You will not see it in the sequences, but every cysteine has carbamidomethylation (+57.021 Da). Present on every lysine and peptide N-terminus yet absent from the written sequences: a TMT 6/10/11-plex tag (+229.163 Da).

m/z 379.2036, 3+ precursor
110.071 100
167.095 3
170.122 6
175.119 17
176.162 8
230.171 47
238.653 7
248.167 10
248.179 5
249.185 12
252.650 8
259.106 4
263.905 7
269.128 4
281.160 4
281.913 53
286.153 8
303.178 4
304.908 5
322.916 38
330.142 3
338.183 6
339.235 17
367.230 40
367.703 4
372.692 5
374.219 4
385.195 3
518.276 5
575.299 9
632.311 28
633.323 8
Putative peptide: HHGGGSAQR 99%
Elemental formula: C43[13C]4H75N18[15N]O14 | Theoretical neutral mass: 1134.5845 Da | Error: +3.9 ppm | Share of listed intensity explained: 64% | Backbone bonds with an ion: 8 of 8 | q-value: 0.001 | From protein: Pre-rRNA-processing protein TSR1 homolog (Tsr1, Q5SWD9) | Residues: 21-29 | Taxon: Mus musculus | Measured neutral mass: 1134.589 Da | Order not shown by the fragments: none
Marked peaks:
* 110.071 = H immonium
* 175.119 = y1
* 230.171 = whole tag
* 252.650 = b2^2
* 259.106 = internal GGGS
* 281.160 = b3^2
* 286.153 = y2-17
* 303.178 = y2
* 338.183 = b5^2
* 339.235 = a1
* 367.230 = b1
* 372.692 = b6-18^2
* 374.219 = y3
* 385.195 = y8^2
* 518.276 = y5
* 575.299 = y6
* 632.311 = y7

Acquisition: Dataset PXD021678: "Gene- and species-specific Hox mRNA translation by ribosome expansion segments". The sample material stems from Mus musculus. The sample: strain: C3H/10T1/2; material: cell lysate; extract: 4xS1m aptamer RNA pulldown, RNase A eluate. Digestion enzyme: trypsin. Acquisition: HCD on LTQ Orbitrap Elite.